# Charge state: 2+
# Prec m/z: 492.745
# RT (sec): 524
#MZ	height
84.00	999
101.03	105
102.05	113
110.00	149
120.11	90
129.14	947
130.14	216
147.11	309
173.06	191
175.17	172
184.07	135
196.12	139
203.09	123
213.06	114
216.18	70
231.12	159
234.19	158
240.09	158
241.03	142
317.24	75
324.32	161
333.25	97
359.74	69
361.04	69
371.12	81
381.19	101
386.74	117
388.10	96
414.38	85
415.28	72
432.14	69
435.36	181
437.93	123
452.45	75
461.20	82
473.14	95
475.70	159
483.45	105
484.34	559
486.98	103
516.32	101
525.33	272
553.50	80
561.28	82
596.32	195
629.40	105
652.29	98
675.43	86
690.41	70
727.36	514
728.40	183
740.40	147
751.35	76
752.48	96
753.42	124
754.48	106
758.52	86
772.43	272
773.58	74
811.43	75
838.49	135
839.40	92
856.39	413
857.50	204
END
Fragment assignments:
  101.03 a1
  120.11 F immonium
  129.14 y1-H2O
  147.11 y1
  216.18 y2-H2O
  234.19 y2
  240.09 b2-H2O
  371.12 b3-H2O
  381.19 y3
  525.33 y5
  596.32 y6
  727.36 y7
  728.40 y7+i
  751.35 b7
  838.49 b8
  856.39 y8
  857.50 y8+i
Candidates, best first:
#1 KEMASGFSK [0.99]
PTMs: none
Theoretical neutral mass: 983.4746 Da
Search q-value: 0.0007
From protein: Membrane-bound acylglycerophosphatidylinositol O-acyltransferase MBOAT7 (MBOAT7, Q96N66)
Residues: 128-136
Measured neutral mass: 983.475 Da
Residues the ladder does not order: S5-G6

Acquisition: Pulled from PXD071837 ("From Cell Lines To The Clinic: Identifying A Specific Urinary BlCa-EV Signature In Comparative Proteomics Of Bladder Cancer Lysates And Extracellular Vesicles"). organism=Homo sapiens. The enzyme used for digestion was trypsin. These are HCD spectra acquired on Orbitrap Eclipse. Expect fragment mass errors of up to 0.5 m/z.